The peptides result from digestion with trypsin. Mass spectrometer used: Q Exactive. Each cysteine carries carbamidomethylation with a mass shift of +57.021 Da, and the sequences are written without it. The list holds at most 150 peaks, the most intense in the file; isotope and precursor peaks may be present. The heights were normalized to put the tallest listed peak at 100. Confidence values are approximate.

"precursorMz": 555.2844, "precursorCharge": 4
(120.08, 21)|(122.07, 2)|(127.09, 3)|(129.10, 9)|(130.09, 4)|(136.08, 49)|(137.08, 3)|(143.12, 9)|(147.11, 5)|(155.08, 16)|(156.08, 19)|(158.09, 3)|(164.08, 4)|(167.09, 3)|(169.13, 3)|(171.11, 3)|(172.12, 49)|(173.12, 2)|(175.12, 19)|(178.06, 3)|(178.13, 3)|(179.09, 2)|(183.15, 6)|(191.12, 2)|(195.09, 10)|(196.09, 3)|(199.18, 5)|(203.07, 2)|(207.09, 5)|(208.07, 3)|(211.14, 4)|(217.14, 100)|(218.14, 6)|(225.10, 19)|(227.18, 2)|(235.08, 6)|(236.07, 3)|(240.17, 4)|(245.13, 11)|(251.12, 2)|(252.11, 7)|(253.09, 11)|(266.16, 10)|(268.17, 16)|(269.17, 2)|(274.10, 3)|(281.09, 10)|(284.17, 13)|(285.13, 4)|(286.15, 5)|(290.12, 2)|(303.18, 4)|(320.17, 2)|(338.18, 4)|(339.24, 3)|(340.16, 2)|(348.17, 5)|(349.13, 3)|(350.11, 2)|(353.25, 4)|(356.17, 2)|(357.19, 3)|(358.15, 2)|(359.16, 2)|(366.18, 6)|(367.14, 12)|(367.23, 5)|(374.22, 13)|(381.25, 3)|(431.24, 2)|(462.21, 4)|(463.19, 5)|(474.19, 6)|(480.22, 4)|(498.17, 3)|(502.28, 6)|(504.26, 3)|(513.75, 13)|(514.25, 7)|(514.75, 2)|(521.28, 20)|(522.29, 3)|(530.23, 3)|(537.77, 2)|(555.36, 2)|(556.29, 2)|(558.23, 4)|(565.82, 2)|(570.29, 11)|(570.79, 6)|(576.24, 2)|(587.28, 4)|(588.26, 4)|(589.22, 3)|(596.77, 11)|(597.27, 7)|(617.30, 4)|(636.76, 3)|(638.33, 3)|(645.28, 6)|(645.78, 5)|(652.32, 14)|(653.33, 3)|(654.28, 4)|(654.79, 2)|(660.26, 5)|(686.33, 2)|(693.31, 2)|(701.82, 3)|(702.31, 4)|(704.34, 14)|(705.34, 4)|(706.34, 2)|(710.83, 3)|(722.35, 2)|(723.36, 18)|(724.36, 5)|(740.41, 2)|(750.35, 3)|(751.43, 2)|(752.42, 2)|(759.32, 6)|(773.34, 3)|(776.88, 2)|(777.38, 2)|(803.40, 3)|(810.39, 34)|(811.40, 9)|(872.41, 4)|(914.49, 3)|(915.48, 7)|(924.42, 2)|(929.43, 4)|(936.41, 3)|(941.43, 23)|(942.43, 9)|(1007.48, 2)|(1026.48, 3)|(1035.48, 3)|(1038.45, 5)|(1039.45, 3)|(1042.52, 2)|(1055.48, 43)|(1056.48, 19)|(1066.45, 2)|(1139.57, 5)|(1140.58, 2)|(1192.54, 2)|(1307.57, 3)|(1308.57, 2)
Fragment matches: 147.11 y1, 284.17 y2, 431.24 y3, 502.28 y4, 617.30 y5, 704.34 y6, 803.40 y7, 776.88 y13²⁺, 211.14 b2, 268.17 b3, 381.25 b4, 1139.57 b11, 570.29 b11²⁺, 129.10 y1-H2O, 130.09 y1-NH3, 266.16 y2-H2O, 686.33 y6-H2O, 504.26 b10-NH3²⁺, 183.15 a2, 240.17 a3, 353.25 a4, 120.08 F immonium, 136.08 Y immonium, 137.08 Y immonium M+1, 269.17 b3 M+1, 570.79 b11²⁺ M+1, 705.34 y6 M+1, 777.38 y13²⁺ M+1, 1140.58 b11 M+1
Call: LPGIVADSRDDLYVSDAFHK - 0.99
Modified residues: none | Error: +0.9 ppm | Cleavages seen: 12 of 19 | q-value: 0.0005 | Measured neutral mass: 2217.108 Da | Order not shown by the fragments: L1-P2, V5-D7, S8-D11, L12-Y13